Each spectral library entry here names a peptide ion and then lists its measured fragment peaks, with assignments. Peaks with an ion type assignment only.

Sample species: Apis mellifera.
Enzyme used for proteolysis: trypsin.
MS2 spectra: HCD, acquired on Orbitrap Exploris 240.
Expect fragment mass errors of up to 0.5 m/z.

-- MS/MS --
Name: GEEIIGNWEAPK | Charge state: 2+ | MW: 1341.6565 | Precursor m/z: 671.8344
          m/z    intensidad    asignación
       129.21            21        y1-H2O
       147.18            19            y1
       187.17           100            b2
       226.20            10        y2-H2O
       244.22            52            y2
       298.17            10        b3-H2O
       315.29            24            y3
       316.17            65            b3
       401.23            11    a4 or y7²⁺
       429.19            13            b4
       444.21            11            y4
       801.48            34            y7
       802.37            14          y7+i
       914.56            26            y8
       915.51            13          y8+i
Confidence: 99%

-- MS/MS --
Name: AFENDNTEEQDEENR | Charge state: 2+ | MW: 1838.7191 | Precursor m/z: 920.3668
          m/z    intensidad    asignación
       175.17            23            y1
       191.18           100            a2
       201.16            17        b2-H2O
       219.15            57            b2
       289.03            26            y2
       418.15            37            y3
       547.23            60            y4
       560.30            16        b5-NH3
       662.32            49            y5
       773.44            16        y6-NH3
       790.36            30            y6
       791.28            15          y6+i
       902.39            17        y7-NH3
      1031.50            20        y8-NH3
      1048.49            43            y8
      1149.58            56            y9
      1246.60            15       y10-NH3
      1263.68            49           y10
      1264.62            18         y10+i
      1360.61            16       y11-H2O
      1378.75            20           y11
Confidence: 99%

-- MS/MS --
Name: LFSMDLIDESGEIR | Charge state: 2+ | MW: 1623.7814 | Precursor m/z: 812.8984
          m/z    intensidad    asignación
       157.26            26        y1-H2O
       175.26            52            y1
       233.30           100            a2
       261.27            63            b2
       288.28            44            y2
       330.27            41        b3-H2O
       348.25            39            b3
       561.34            36            y5
       690.43            66            y6
       805.51            93            y7
       806.54            30          y7+i
       918.55            65            y8
       919.57            25          y8+i
      1031.66            52            y9
      1032.68            24          y9+i
      1146.64            55           y10
      1147.61            26         y10+i
      1364.76            71           y12
      1365.77            38         y12+i
Confidence: 99%

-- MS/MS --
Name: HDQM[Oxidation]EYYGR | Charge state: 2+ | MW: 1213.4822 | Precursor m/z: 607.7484
          m/z    intensidad    asignación
       136.20            20    Y immonium
       175.18            16            y1
       225.19             8            a2
       232.20            10            y2
       235.17            10        b2-H2O
       253.17           100            b2
       363.20            26        b3-H2O
       378.23             9        y3-NH3
       381.27            29            b3
       395.24            12            y3
       558.32            27            y4
       559.36            10          y4+i
       687.39            17            y5
       962.50            13            y7
       963.43             7          y7+i
      1077.57            14            y8
      1078.43            11          y8+i
Confidence: 99%